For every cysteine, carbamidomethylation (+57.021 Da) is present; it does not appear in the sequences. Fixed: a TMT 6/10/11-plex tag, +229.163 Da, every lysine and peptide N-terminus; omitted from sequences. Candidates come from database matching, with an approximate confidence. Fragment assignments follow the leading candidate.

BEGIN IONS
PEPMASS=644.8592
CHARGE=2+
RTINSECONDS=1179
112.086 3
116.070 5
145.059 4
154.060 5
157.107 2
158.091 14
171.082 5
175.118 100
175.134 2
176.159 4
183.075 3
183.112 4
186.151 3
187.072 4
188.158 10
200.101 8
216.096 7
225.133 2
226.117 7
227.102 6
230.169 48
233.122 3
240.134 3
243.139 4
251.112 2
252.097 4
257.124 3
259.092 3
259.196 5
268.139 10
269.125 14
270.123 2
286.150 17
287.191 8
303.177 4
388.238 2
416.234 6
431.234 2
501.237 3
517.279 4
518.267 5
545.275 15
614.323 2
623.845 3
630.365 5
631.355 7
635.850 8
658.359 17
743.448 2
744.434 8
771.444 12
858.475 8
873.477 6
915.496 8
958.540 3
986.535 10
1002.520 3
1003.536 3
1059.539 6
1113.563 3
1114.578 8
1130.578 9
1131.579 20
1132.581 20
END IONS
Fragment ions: 175.118 [y1 +R]; 303.177 [y2 +Q]; 431.234 [y4 +GA]; 518.267 [y5 +S]; 631.355 [y6 +I]; 744.434 [y7 +I]; 873.477 [y8 +E]; 1002.520 [y9 +E]; 287.191 [b1 +G]; 416.234 [b2 +E]; 545.275 [b3 +E]; 658.359 [b4 +I]; 771.444 [b5 +I]; 858.475 [b6 +S]; 915.496 [b7 +G]; 986.535 [b8 +A]; 157.107 [y1-H2O]; 158.091 [y1-NH3]; 286.150 [y2-NH3]; 501.237 [y5-NH3]; 614.323 [y6-NH3]; 259.196 [a1]; 388.238 [a2]; 517.279 [a3]; 630.365 [a4]; 743.448 [a5]; 958.540 [a8]; 635.850 [precursor-H2O²⁺]; 145.059 [int(SG)]; 200.101 [int(AQ)]; 216.096 [int(SGA)]; 257.124 [int(GAQ)]; 259.092 [int(EE)]; 112.086 [imm R-NH3]; 230.169 [intact tag]
ID: GEEIISGAQR
Confidence: 99%
Mods: only the fixed ones
Cleavages seen: 9 of 9
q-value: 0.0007

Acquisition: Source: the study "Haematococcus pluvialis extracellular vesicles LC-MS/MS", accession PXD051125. The study profiles the proteins of extracellular vesicles isolated from the culture medium of the microalga Haematococcus pluvialis at three growth stages (green vegetative motile, green nonmotile, red nonmotile cyst), grown under high light and sodium acetate stress. Two biological replicates per stage were TMT-labelled, pooled, and fractionated by HPLC before LC-MS/MS. Recorded for this sample: organism: Haematococcus pluvialis; material: extracellular vesicles from culture medium; treatment: high light (350 µmol/m2/s) and sodium acetate (45 mM) stress; extract: exosome protein extraction kit, tryptic peptides; method: TMT labelling, HPLC fractionation, LC-MS/MS. Proteins were digested with trypsin.